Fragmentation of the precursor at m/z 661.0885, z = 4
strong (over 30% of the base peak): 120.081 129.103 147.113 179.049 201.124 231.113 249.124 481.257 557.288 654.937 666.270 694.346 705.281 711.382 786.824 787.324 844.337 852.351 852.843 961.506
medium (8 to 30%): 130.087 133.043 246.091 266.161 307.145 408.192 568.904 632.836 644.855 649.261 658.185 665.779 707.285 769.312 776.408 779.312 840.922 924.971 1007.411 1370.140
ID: DLKQYRKTSSVNMEPAVHHKLC[Carbamidomethyl]
Conf.: good, 90%
Modified residues: carbamidomethylation on C22; Molecular formula: C113H185N35O34S2; Calculated monoisotopic mass: 2640.3265 Da; Mass error: -0.6 ppm; Bond coverage: 6 of 21; Precursor neutral mass: 2640.325 Da
Peaks accounted for: 133.043 (imm. C(cam)) | 179.049 (y(1)) | 201.124 (a(2)) | 481.257 (y(8)^2+) | 557.288 (y(4)) | 644.855 (b(11)-18^2+) | 694.346 (y(5)) | 776.408 (b(13)^2+) | 840.922 (b(14)^2+) | 924.971 (b(16)^2+) | 961.506 (y(8))

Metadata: The sample is from Trichoplusia ni. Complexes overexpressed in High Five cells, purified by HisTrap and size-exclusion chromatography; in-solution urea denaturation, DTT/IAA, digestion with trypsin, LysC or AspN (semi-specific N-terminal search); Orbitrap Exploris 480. Sample details: strain: High Five cells; material: purified recombinant human UBR4/KCMF1/CALM1 complex with copurified insect proteins; extract: HisTrap affinity and size-exclusion purification. Protease: Asp-N. Acquisition details: instrument Orbitrap Exploris 480, fragmentation HCD.